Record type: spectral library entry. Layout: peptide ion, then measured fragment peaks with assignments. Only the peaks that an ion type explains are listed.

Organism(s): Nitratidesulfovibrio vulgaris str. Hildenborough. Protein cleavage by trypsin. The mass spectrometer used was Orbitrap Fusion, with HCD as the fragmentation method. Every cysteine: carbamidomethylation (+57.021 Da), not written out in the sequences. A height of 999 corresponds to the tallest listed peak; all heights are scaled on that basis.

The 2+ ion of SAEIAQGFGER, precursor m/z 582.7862
1006.501 [62] y9
877.458 [319] y8
764.373 [999] y7
693.334 [450] y6
676.309 [82] y6-NH3
565.274 [392] y5
548.248 [54] y5-NH3
288.120 [407] b3
175.120 [80] y1
159.077 [391] b2
131.082 [214] a2
102.055 [63] Imm-E
Conf.: 99%